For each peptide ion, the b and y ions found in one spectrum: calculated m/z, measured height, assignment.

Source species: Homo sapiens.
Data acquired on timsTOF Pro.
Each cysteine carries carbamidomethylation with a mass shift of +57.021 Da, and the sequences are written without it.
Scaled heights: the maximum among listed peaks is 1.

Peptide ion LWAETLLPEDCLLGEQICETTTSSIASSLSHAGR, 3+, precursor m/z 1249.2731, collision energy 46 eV
827.466, 1.000 [b7]
882.913, 0.912 [y17++]
500.250, 0.794 [b4]
1289.615, 0.735 [y24++]
714.382, 0.662 [b6]
1460.177, 0.647 [y27++]
300.171, 0.309 [b2]
527.268, 0.177 [y5]
1516.719, 0.162 [y28++]
885.454, 0.147 [y9]

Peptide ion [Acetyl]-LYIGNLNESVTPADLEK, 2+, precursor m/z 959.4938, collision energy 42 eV
389.239, 1.000 [y3]
603.314, 0.727 [b5]
672.356, 0.686 [y6]
319.165, 0.669 [b2]
432.249, 0.645 [b3]
504.266, 0.604 [y4]
575.304, 0.512 [y5]
773.404, 0.463 [y7]
716.398, 0.438 [b6]
1145.584, 0.438 [b10]
959.504, 0.430 [y9]
489.271, 0.331 [b4]
830.441, 0.281 [b7]
1088.547, 0.223 [y10]
872.472, 0.198 [y8]
959.483, 0.182 [b8]
1202.590, 0.182 [y11]

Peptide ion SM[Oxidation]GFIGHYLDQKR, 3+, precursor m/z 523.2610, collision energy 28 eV
667.354, 1.000 [y11++]
659.383, 0.688 [y5]
480.257, 0.621 [y7++]
508.767, 0.486 [y8++]
431.272, 0.397 [y3]
822.447, 0.350 [y6]
546.299, 0.337 [y4]
292.096, 0.274 [b3]
565.309, 0.272 [y9++]
411.727, 0.162 [y6++]
330.195, 0.133 [y5++]
373.668, 0.124 [b7++]
638.844, 0.124 [y10++]
740.872, 0.117 [y12++]
273.653, 0.112 [y4++]
1016.527, 0.099 [y8]
303.214, 0.097 [y2]
235.075, 0.091 [b2]
746.329, 0.064 [b7]
959.506, 0.062 [y7]
1265.562, 0.058 [b11]
609.270, 0.056 [b6]
1129.611, 0.056 [y9]
909.392, 0.043 [b8]
552.249, 0.018 [b5]
439.165, 0.017 [b4]